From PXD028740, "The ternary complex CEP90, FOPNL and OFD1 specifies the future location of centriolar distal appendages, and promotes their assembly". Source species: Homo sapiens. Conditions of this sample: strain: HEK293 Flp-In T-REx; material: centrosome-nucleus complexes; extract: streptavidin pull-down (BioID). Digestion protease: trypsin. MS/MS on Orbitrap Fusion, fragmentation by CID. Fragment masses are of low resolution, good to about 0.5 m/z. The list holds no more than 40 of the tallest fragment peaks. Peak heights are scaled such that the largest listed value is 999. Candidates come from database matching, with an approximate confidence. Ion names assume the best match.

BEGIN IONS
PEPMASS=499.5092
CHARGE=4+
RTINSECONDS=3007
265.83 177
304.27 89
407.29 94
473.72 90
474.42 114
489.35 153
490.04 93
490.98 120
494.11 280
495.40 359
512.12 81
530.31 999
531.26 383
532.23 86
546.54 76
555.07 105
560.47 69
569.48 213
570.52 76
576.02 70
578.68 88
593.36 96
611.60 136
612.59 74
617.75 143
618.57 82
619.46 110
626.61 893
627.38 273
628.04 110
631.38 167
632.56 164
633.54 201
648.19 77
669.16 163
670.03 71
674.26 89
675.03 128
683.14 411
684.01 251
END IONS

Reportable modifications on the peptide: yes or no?
No, none to report.

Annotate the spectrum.
304.27 y2, 530.31 y4, 265.83 y4^2, 631.38 y5, 512.12 b9^2, 569.48 b10^2, 626.61 b11^2, 683.14 b12^2, 560.47 b10-H2O^2, 495.40 precursor-H2O^4, 531.26 y4+i

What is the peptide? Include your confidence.
#1 DKSPVREPIDNLTPEER, 0.99

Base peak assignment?
That peak, m/z 530.31, is y4: the last 4 residues (PEER), charge 1+.

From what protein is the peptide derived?
RNA-binding protein 39 (RBM39, Q14498), residues 134 to 150.